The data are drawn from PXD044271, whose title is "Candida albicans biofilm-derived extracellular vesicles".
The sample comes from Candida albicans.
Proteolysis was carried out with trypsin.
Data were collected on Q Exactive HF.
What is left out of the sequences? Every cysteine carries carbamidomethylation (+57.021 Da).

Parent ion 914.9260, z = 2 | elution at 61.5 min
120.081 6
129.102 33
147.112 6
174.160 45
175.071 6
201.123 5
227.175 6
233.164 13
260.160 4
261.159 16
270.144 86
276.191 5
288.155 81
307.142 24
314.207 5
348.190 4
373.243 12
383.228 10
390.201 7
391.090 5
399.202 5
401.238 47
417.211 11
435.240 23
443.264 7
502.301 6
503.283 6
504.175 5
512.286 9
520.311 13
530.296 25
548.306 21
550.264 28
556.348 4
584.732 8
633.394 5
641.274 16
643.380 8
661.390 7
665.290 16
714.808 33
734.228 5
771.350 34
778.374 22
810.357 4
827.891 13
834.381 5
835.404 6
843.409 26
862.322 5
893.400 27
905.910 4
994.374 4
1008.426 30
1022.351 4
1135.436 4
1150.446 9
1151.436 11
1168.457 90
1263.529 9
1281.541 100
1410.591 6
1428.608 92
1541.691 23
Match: SSILFLCDDLDDKCK (prob. 99%)
Formula: C77H125N19O28S2; Monoisotopic mass: 1827.8383 Da; Intensity explained: 86%; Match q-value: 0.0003; Protein's organism: Candida albicans; Observed mass: 1827.837 Da
Fragment annotation:
- y1, 147.11
- y2, 307.14
- y3, 435.24
- y4, 550.26
- y5, 665.29
- y6, 778.37
- y7, 893.40
- y8, 1008.43
- y9, 1168.46
- y9++, 584.73
- y10, 1281.54
- y10++, 641.27
- y11, 1428.61
- y11++, 714.81
- y12, 1541.69
- y12++, 771.35
- y13++, 827.89
- b2, 175.07
- b3, 288.16
- b4, 401.24
- b5, 548.31
- b6, 661.39
- y1-H2O, 129.10
- y9-H2O, 1150.45
- y9-NH3, 1151.44
- y10-H2O, 1263.53
- y11-H2O, 1410.59
- b3-H2O, 270.14
- b4-H2O, 383.23
- b5-H2O, 530.30
- b6-H2O, 643.38
- a3, 260.16
- a4, 373.24
- a5, 520.31
- a6, 633.39
- prec-H2O++, 905.91
- int. SI, 201.12
- int. IL, 227.18
- int. LF-CO, 233.16
- int. LF, 261.16
- int. SIL, 314.21
- int. CDD, 391.09
- int. LCDD, 504.18
- immonium F, 120.08